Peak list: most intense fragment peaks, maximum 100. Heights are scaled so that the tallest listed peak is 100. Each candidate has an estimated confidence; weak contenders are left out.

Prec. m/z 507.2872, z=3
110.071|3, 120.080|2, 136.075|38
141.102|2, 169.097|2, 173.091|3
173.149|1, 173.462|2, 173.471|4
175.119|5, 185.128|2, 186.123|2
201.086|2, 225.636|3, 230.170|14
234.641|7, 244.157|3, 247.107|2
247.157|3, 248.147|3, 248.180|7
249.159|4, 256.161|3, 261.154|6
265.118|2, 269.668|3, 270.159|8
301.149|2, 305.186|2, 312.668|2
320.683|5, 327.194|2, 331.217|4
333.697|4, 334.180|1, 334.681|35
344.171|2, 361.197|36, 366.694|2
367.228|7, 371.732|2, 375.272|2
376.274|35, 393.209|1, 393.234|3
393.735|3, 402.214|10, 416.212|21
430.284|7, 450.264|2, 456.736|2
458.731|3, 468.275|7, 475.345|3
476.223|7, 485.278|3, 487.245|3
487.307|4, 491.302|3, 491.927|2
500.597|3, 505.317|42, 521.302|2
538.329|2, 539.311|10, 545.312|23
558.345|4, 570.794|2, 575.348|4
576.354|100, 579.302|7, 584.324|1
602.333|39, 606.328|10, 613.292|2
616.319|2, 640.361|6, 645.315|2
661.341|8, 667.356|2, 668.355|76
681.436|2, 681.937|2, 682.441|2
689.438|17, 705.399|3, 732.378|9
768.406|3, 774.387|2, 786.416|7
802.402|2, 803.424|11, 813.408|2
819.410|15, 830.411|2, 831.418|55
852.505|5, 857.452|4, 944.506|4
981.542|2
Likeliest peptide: (tmt)-HTAEYIAEK(tmt)
How sure: confident
Intensity explained: 63%
Bond coverage: 8 of 8
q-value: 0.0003
Protein: KOW domain-containing protein (CTHT_0013660, G0S1H9)
Location: 286-294
Protein's organism: Chaetomium thermophilum
Measured neutral mass: 1518.840 Da
Residues the ladder does not order: none
Annotated peaks: y(1) = 376.27, y(2) = 505.32, y(3) = 576.35, y(4) = 689.44, y(5) = 852.51, y(6) = 981.54, b(1) = 367.23, b(2) = 468.28, b(2) 2+ = 234.64, b(3) = 539.31, b(3) 2+ = 270.16, b(4) = 668.36, b(4) 2+ = 334.68, b(5) = 831.42, b(5) 2+ = 416.21, b(6) = 944.51, y(2)-H2O = 487.31, y(2)-H2O 2+ = 244.16, y(3)-H2O = 558.35, b(2)-H2O = 450.26, b(2)-H2O 2+ = 225.64, b(3)-H2O = 521.30, b(3)-H2O 2+ = 261.15, b(5)-H2O = 813.41, a(4) = 640.36, a(5) = 803.42, int. TA = 173.09, int. IA = 185.13, int. AE = 201.09, immonium H = 110.07, immonium Y = 136.08, intact tag = 230.17

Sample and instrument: Organism(s): Thermochaetoides thermophila. The sample: strain: CGMCC 3.17990; material: mycelium; medium: CCM medium; time: 3 days growth; temperature: 30, 50 and 55 °C mixed in one TMT set; fraction: 11. Proteolysis was carried out with trypsin. Fragmentation was carried out by HCD, with Q Exactive Plus as the instrument.